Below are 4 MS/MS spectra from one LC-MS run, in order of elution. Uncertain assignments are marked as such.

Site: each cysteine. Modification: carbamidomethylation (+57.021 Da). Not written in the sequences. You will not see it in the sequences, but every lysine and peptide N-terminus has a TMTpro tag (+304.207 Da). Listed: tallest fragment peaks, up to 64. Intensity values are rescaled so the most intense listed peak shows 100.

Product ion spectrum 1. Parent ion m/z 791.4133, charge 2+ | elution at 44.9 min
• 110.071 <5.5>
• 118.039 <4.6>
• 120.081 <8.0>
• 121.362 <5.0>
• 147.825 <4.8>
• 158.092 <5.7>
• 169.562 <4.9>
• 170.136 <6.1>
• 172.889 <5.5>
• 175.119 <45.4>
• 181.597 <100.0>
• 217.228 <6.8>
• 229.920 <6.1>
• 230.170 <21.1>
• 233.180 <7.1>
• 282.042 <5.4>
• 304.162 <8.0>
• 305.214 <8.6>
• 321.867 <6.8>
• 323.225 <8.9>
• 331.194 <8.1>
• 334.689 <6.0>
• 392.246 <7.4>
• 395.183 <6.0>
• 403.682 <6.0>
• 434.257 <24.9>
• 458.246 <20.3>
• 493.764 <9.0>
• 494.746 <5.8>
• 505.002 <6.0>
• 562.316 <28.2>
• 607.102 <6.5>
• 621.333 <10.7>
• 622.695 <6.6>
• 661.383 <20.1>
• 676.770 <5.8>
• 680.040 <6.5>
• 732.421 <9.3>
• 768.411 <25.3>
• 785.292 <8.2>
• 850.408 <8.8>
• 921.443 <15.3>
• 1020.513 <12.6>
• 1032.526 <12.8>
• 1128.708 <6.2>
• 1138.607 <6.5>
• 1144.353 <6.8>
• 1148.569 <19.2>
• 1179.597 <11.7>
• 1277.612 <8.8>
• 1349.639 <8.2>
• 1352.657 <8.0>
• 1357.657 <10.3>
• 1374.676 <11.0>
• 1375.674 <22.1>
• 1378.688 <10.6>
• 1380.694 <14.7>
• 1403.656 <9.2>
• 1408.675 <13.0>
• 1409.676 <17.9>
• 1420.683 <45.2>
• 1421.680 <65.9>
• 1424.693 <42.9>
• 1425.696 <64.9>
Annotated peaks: 175.12 = y1 +R; 304.16 = y2 +E; 621.33 = y5 +AFV; 850.41 = y7 +NS(+27.99); 921.44 = y8 +A; 1020.51 = y9 +V; 1148.57 = y10 +Q; 434.26 = b1 +E; 562.32 = b2 +Q; 661.38 = b3 +V; 732.42 = b4 +A; 1032.53 = b7 +NS(+27.99)A; 1179.60 = b8 +F; 158.09 = y1-NH3; 120.08 = Imm-F; 305.21 = intact tag
Suggested sequence: EQVANS(+27.99)AFVER
Match confidence: fairly high
Chemical formula: C62[13C]7H109N17[15N]2O23
Precursor error: +0.1 ppm
Matched intensity: 26%
Precursor neutral mass: 1580.812 Da

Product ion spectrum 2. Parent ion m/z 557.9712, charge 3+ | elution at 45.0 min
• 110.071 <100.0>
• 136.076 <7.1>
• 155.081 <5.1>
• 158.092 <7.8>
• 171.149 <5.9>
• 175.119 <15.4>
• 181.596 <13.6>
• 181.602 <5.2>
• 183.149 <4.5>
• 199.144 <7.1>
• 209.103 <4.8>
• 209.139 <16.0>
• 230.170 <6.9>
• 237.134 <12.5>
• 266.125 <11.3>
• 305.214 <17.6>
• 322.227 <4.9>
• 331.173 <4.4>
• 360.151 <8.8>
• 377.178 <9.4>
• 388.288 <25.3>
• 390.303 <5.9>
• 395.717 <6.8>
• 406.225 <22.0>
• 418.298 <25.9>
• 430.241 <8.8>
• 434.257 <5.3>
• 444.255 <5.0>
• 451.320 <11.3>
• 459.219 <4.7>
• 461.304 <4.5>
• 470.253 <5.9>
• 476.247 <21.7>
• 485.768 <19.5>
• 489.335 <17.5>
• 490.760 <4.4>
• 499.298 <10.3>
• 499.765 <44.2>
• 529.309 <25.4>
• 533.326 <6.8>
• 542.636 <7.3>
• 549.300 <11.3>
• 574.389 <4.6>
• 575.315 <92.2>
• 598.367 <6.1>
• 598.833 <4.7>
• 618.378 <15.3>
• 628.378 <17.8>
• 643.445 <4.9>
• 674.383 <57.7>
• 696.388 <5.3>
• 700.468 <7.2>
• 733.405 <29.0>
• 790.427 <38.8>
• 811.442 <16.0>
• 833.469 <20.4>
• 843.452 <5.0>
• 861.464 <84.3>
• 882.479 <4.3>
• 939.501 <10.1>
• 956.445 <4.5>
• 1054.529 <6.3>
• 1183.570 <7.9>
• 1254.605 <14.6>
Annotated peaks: 175.12 = y1 +R; 377.18 = y3 +S(+27.99)S; 476.25 = y4 +V; 575.32 = y5 +V; 674.38 = y6 +V; 811.44 = y7 +H; 406.23 = y7++; 882.48 = y8 +A; 939.50 = y9 +G; 470.25 = y9++; 1054.53 = y10 +D; 1183.57 = y11 +E; 1254.61 = y12 +A; 418.30 = b1 +L; 489.34 = b2 +A; 618.38 = b3 +E; 733.41 = b4 +D; 790.43 = b5 +G; 861.46 = b6 +A; 499.77 = b7++ +H; 549.30 = b8++ +V; 598.83 = b9++ +V; 158.09 = y1-NH3; 360.15 = y3-NH3; 459.22 = y4-NH3; 843.45 = b6-H2O; 490.76 = b7-H2O++; 390.30 = a1; 833.47 = a6; 171.15 = VV-CO internal; 199.14 = VV internal; 209.10 = AH internal; 209.14 = HV-CO internal; 237.13 = HV internal; 266.13 = GAH internal; 110.07 = Imm-H; 305.21 = intact tag
Suggested sequence: LAEDGAHVVVS(+27.99)SR
Match confidence: low
Alternatives: LAEDGAHVVVSS(+27.99)R - low
Localization is not certain.
Precursor neutral mass: 1670.892 Da

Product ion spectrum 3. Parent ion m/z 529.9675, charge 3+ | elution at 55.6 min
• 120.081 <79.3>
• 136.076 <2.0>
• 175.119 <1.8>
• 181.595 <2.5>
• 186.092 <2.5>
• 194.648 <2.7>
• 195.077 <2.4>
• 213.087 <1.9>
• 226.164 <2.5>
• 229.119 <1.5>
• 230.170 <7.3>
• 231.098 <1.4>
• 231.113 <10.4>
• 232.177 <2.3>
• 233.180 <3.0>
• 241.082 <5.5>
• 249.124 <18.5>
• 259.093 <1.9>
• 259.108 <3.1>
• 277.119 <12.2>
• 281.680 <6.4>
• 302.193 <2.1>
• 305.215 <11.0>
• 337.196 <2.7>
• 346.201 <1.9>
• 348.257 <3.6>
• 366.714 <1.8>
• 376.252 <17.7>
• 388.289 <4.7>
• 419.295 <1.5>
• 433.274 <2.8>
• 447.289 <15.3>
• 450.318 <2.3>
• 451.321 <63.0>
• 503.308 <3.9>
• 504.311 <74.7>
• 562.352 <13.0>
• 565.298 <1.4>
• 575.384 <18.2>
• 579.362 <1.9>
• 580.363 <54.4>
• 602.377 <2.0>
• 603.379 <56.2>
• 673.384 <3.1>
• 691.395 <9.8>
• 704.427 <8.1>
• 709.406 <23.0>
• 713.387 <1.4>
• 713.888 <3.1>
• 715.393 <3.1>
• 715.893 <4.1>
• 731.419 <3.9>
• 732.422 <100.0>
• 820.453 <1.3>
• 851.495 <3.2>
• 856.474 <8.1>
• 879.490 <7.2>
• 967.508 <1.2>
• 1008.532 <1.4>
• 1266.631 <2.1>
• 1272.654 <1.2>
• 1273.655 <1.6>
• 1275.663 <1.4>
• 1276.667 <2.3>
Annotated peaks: 451.32 = y1 +K; 226.16 = y1++; 580.36 = y2 +E; 709.41 = y3 +E; 856.47 = y4 +F; 376.25 = b1 +A; 447.29 = b2 +A; 504.31 = b3 +G; 603.38 = b4 +V; 732.42 = b5 +E; 879.49 = b6 +F; 1008.53 = b7 +E; 562.35 = y2-H2O; 281.68 = y2-H2O++; 691.40 = y3-H2O; 346.20 = y3-H2O++; 967.51 = y5-H2O; 348.26 = a1; 419.30 = a2; 575.38 = a4; 704.43 = a5; 851.50 = a6; 229.12 = VE internal; 231.10 = EE-CO internal; 241.08 = EE-H2O internal; 249.12 = EF-CO internal; 259.09 = EE internal; 259.11 = EF-H2O internal; 277.12 = EF internal; 120.08 = Imm-F; 305.22 = intact tag
Suggested sequence: AAGVEFEEK
Match confidence: high
Chemical formula: C59[13C]14H116N12[15N]4O22
Precursor error: +0.3 ppm
Matched intensity: 87%
Precursor neutral mass: 1586.881 Da

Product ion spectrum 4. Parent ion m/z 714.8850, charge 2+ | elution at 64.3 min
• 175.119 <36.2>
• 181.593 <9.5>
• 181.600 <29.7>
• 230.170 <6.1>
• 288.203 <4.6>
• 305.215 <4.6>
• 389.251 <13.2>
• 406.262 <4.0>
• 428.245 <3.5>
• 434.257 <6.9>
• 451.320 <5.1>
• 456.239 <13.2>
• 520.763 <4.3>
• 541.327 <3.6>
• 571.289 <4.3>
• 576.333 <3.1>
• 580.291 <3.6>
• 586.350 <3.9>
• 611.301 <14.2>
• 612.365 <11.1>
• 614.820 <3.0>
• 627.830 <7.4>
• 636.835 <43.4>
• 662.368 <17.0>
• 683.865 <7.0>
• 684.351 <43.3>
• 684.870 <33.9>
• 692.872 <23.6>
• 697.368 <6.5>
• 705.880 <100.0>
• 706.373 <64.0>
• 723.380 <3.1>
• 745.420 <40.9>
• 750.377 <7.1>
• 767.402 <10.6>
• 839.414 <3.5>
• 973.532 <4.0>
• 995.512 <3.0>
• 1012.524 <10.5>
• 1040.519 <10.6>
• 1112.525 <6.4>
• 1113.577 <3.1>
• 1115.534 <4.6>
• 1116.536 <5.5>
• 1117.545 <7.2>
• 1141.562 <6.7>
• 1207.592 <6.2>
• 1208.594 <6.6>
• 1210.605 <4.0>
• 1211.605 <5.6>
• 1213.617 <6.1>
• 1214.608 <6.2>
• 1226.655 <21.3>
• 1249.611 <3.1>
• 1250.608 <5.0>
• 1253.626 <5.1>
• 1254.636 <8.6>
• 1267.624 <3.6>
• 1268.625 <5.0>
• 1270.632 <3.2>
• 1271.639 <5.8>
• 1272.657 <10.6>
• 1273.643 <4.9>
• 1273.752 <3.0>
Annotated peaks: 175.12 = y1 +R; 288.20 = y2 +L; 389.25 = y3 +T; 745.42 = y7; 973.53 = y9 +ID; 456.24 = b1 +E(+21.98); 684.35 = b3 +ID; 1040.52 = b7; 1141.56 = b8 +T; 428.25 = a1; 541.33 = a2; 1012.52 = a7; 1113.58 = a8; 705.88 = precursor-H2O++; 706.37 = precursor-NH3++; 305.22 = intact tag
Suggested sequence: EIDGGLETLR with a sodium ion in place of a proton (+21.982 Da) (unlocalised)
Match confidence: fairly high
Precursor neutral mass: 1427.755 Da

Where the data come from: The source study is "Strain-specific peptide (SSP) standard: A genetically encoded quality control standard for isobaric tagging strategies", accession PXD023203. Sample: Mus musculus. Recorded for this sample: material: liver; mixed channels: liver from 8 mouse strains (129S1/SvImJ, A/J, C57BL/6J, CAST/EiJ, NOD/ShiLtJ, NZO/HlLtJ, PWK/PhJ, WSB/EiJ). Digested with trypsin. Acquired on Orbitrap Eclipse with HCD.